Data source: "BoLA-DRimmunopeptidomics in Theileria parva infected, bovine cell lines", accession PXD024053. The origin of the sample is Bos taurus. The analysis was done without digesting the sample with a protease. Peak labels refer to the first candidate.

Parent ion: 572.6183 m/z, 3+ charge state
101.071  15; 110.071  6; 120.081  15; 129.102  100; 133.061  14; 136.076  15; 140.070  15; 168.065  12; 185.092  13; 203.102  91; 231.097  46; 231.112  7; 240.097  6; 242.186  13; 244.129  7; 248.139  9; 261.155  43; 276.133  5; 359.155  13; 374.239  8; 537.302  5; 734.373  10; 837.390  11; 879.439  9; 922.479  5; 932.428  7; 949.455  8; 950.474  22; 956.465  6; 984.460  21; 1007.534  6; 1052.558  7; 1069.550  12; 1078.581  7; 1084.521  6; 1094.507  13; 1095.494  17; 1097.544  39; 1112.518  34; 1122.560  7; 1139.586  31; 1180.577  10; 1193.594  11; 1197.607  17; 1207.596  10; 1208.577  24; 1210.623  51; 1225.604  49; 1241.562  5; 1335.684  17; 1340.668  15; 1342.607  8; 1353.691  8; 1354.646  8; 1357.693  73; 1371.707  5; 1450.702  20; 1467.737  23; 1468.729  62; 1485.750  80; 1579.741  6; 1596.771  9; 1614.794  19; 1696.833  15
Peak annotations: 133.061 y1 +N | 261.155 y2 +K | 374.239 y3 +I | 537.302 y4 +Y | 1052.558 y8 | 1139.586 y9 +S | 1210.623 y10 +A | 1357.693 y11 +F | 1485.750 y12 +Q | 1614.794 y13 +E | 231.097 b2 +TE | 359.155 b3 +Q | 1342.607 b11 | 244.129 y2-NH3 | 1122.560 y9-NH3 | 1193.594 y10-NH3 | 1340.668 y11-NH3 | 1467.737 y12-H2O | 1468.729 y12-NH3 | 734.373 y12-H2O^2 | 1596.771 y13-H2O | 203.102 a2 | 242.186 int IK | 248.139 int QF-CO | 276.133 int QF | 101.071 Q immonium | 120.081 F immonium | 136.076 Y immonium
Hits:
1. TEQFASMRDLYIKN (high)
Modified residues: none
Bond coverage: 10 of 13
Order not fixed by the main ion series: M7-L10